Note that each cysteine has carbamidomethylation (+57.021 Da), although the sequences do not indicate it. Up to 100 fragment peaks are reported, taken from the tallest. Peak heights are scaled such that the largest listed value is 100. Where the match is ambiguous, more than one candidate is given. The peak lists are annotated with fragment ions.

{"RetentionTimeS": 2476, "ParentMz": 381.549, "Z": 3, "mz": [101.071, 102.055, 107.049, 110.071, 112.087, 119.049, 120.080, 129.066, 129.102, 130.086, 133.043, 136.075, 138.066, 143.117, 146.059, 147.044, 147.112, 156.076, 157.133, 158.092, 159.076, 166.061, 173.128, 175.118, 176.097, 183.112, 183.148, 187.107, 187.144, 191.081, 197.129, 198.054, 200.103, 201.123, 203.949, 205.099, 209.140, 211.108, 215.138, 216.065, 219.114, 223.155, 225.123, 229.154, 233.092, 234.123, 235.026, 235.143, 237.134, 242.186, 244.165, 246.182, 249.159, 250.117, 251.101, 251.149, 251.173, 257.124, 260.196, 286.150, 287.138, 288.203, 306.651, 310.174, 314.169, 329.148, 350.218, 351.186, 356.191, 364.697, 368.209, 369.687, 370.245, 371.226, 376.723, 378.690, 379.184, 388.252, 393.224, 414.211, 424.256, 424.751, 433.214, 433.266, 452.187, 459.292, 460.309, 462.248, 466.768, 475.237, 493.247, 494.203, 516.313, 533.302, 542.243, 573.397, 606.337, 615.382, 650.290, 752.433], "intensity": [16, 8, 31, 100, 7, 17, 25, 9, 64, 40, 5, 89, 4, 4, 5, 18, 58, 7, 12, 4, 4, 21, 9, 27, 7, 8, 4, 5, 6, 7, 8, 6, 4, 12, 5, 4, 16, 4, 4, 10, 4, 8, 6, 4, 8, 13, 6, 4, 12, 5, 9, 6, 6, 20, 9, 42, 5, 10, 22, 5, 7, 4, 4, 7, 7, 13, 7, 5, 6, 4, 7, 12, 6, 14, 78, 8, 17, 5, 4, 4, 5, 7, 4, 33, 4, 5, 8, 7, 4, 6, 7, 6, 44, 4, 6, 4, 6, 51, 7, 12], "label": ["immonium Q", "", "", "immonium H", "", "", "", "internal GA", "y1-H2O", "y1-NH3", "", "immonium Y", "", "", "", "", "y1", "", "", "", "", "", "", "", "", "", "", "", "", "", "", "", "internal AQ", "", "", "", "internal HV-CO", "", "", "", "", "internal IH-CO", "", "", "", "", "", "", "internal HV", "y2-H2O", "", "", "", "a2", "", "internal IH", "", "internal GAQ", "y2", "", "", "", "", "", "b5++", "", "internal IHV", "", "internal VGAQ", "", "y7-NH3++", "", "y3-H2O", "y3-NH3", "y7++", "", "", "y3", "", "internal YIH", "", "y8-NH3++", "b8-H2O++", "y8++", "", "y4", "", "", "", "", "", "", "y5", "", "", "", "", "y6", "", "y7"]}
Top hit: NYIHVGAQLK
Estimated confidence: 0.99
Chemical formula: C52H83N15O14
Calculated monoisotopic mass: 1141.6244 Da
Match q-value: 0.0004
Species: Homo sapiens
Observed mass: 1141.625 Da
Cleavage: one end was not made by the enzyme
Order not fixed by the main ion series: N1-Y2

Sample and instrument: Sampled organism(s): Homo sapiens. The study asks how oncogenic NRAS Q61 mutants are stabilised in melanoma and identifies CK1δ and the deubiquitinase USP46 as regulators. Tandem affinity purification coupled to mass spectrometry was used to find interactors of FLAG-S-tagged NRAS Q61R and USP46, compared with an empty vector control, in melanoma cells. Conditions of this sample: material: cells; treatment: bait: FLAG-S-USP46; extract: tandem affinity purification (anti-FLAG then S-protein). The digesting enzyme was trypsin. The fragmentation method was HCD, and the measurements were made on Q Exactive.